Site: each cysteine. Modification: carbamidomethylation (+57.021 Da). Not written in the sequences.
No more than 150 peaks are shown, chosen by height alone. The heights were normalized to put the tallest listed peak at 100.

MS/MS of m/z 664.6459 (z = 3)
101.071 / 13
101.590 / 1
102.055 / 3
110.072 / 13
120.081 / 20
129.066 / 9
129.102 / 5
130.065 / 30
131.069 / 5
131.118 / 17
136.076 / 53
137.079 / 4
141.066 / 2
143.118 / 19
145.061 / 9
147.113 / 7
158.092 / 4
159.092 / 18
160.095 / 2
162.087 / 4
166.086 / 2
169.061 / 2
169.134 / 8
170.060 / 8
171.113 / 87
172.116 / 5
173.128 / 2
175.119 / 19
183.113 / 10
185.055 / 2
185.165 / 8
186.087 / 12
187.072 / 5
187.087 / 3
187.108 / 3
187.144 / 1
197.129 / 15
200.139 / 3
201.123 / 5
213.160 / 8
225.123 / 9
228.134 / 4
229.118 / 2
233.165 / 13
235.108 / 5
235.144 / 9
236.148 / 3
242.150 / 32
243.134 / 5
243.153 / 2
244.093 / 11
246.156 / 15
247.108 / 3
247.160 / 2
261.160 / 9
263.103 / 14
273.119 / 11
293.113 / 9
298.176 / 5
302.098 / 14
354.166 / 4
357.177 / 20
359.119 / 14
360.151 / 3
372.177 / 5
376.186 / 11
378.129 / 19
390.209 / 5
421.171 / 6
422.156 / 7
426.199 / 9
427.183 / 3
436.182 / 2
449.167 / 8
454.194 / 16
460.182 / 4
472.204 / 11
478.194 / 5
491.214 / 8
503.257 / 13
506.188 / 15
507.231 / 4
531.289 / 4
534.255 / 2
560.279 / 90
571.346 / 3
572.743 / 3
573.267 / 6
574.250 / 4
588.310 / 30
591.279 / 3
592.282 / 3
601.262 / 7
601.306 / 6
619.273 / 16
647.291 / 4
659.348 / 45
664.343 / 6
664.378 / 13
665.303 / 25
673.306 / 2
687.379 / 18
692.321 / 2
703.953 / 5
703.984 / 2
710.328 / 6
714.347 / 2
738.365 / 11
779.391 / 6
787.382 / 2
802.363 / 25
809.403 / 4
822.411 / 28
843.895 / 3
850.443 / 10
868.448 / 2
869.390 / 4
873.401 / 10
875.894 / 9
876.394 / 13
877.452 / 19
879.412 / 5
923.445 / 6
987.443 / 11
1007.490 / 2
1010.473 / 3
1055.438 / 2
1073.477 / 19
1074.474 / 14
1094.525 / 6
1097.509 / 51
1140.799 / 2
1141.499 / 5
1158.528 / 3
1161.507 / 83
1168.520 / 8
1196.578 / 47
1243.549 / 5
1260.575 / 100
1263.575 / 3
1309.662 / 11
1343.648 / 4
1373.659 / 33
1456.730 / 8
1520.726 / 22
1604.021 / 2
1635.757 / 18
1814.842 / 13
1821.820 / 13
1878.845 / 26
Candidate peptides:
* LGADDFIVSSNAHQM[+15.9949]QSR	firm
Modifications: oxidation on M15
Chemical formula: C82H130N26O30S
Theoretical neutral mass: 1990.9167 Da
Precursor mass error: -0.4 ppm
Matched intensity: 52%
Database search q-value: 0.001
Neutral mass: 1990.916 Da
Residues the ladder does not order: H13-M15, Q16-S17
Identified fragments: y11 1260.575, b2 171.113, y10 1161.507, y10-CH4SO 1097.509, y11-CH4SO 1196.578, y12 1373.659, b3 242.150, y17 1878.845, y6 802.363, y13 1520.726, b4 357.177, imm. F 120.081, y1 175.119, a2 143.118, internal DDF 378.129, y14 1635.757, b6 619.273, b5-H2O 454.194, internal GADD 359.119, internal ADD 302.098, y16 1821.820, imm. H 110.072, y15²⁺ 13C 876.394, imm. Q 101.071, y17-CH4SO 1814.842, y12-CH4SO 1309.662, y6-CH4SO 738.365, internal DFI 376.186, internal GAD 244.093, internal SNA 273.119, y8 987.443, b5 472.204, y7 873.401, y15²⁺ 875.894, y13-CH4SO 1456.730, internal ADDF 449.167, internal DDFI 491.214, b6-H2O 601.262, y8-CH4SO 923.445, y5-CH4SO 601.306, y11-NH3 1243.549, b2 13C 172.116, y3 390.209, y5-H2O 647.291, y1-NH3 158.092, y7-CH4SO 809.403, internal SSNA 360.151, y10-NH3²⁺ 572.743, a6 591.279, y15-CH4SO²⁺ 843.895, y9-CH4SO 1010.473, b7-H2O 714.347, b3 13C 243.153

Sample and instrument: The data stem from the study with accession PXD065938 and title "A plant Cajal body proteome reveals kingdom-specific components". Derived from Nicotiana benthamiana. The sample: material: leaf; extract: streptavidin-enriched biotinylated proteins; treatment: biotin labelling; method: Q Exactive HF, top7; pooled peak list. The enzyme used for digestion was trypsin. These are deconvoluted peaks, so an ion of higher charge, the precursor included, can appear at its 1+ m/z.